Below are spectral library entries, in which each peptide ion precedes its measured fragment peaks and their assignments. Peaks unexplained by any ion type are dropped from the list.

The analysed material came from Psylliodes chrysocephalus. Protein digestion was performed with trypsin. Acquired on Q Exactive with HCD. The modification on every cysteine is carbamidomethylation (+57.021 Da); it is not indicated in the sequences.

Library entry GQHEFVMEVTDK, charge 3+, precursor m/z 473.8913
102.055|216 "immonium E"
104.053|592 "immonium M"
110.072|169 "immonium H"
120.081|567 "immonium F"
129.102|317 "y1-H2O"
130.086|142 "y1-NH3"
147.113|452 "y1"
231.631|42 "y4^2"
244.128|91 "y2-H2O"
262.139|536 "y2"
300.130|50 "b5^2"
305.136|98 "b3-H2O"
312.154|131 "internal EVT-H2O"
323.145|124 "b3"
330.164|141 "internal EVT"
345.176|46 "y3-H2O"
360.158|122 "internal VME"
361.675|152 "y6^2"
363.187|921 "y3"
396.165|47 "internal HEF-H2O"
414.174|45 "internal HEF"
444.243|45 "y4-H2O"
452.189|444 "b4"
462.255|752 "y4"
571.262|171 "a5"
573.287|349 "y5-H2O"
591.298|999 "y5"
599.256|712 "b5"
637.273|108 "b11^2"
670.332|152 "a6"
680.315|39 "b6-H2O"
681.300|35 "b6-NH3"
698.324|657 "b6"
722.340|891 "y6"
829.358|42 "b7"
Confidence: high

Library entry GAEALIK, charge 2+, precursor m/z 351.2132
84.045|13 "immonium E-H2O"
84.081|65 "immonium K-NH3"
86.097|999 "immonium L/I"
101.071|643 "a2"
102.055|129 "immonium E"
129.066|390 "b2"
129.103|153 "y1-H2O"
130.087|90 "y1-NH3"
147.113|264 "y1"
157.134|50 "internal AL-CO"
173.093|53 "internal AE-CO"
183.077|10 "internal AE-H2O"
185.128|36 "internal AL"
199.181|205 "internal LI-CO"
201.087|112 "internal AE"
227.175|25 "internal LI"
242.185|11 "y2-H2O"
258.109|34 "b3"
260.197|179 "y2"
296.161|13 "internal EAL-H2O"
314.169|97 "internal EAL"
322.702|39 "y6^2"
329.147|17 "b4"
342.207|12 "prec-H2O^2"
373.284|49 "y3"
444.318|182 "y4"
555.355|71 "y5-H2O"
573.361|190 "y5"
Confidence: high

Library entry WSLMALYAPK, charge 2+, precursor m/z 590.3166
84.081|70 "immonium K-NH3"
86.097|364 "immonium L/I"
104.053|42 "immonium M"
129.102|124 "y1-H2O"
130.086|30 "y1-NH3"
136.076|86 "immonium Y"
147.113|105 "y1"
159.092|999 "immonium W"
169.097|27 "internal AP"
173.128|170 "internal SL-CO"
201.124|101 "internal SL"
217.136|40 "internal LM-CO"
226.155|111 "y2-H2O"
244.165|579 "y2"
245.131|31 "internal LM"
246.124|113 "a2"
256.108|187 "b2-H2O"
274.118|211 "b2"
277.155|29 "internal LY"
315.203|197 "y3"
316.169|61 "internal LMA"
348.192|68 "internal ALY"
369.192|147 "b3-H2O"
387.204|63 "b3"
403.199|28 "internal SLMA"
419.230|52 "internal ALYA"
478.266|127 "y4"
581.802|264 "prec-NH3^2"
662.387|227 "y6"
793.428|191 "y7"
906.511|216 "y8"
993.544|192 "y9"
Confidence: high